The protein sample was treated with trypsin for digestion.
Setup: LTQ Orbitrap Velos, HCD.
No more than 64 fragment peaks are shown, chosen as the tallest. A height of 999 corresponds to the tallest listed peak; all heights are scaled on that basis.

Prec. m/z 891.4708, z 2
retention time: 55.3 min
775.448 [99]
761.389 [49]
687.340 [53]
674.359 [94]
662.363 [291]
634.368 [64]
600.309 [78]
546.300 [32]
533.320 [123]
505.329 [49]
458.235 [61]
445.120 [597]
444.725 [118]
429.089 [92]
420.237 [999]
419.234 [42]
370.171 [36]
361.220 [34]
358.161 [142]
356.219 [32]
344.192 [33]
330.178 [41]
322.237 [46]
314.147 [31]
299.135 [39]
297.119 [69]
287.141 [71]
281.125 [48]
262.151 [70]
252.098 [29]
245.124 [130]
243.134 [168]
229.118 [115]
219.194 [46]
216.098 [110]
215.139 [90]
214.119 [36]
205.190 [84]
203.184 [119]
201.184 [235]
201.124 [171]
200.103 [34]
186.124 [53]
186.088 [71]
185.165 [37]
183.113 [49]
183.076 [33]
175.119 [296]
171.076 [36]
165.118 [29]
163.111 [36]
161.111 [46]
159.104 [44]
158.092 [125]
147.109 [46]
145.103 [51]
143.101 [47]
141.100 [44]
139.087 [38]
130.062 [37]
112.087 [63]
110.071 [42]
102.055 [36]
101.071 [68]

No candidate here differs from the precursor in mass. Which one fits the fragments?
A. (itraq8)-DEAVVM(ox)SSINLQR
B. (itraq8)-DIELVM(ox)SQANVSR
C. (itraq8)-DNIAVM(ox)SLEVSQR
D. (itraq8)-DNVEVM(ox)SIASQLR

Selected: B, (itraq8)-DIELVM(ox)SQANVSR.

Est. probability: 0.99
Peak labels: 175.12 y1 | 262.15 y2 | 361.22 y3 | 546.30 y5 | 674.36 y6 | 761.39 y7 | 420.24 b1 | 533.32 b2 | 662.36 b3 | 775.45 b4 | 158.09 y1-NH3 | 245.12 y2-NH3 | 344.19 y3-NH3 | 458.24 y4-NH3 | 505.33 a2 | 634.37 a3 | 186.09 internal-AN | 186.12 internal-NV-CO | 200.10 internal-QA | 214.12 internal-NV | 215.14 internal-IE-CO | 216.10 internal-SQ | 243.13 internal-IE | 314.15 internal-QAN | 356.22 internal-IEL | 101.07 imm. Q | 102.06 imm. E | 112.09 imm. R-NH3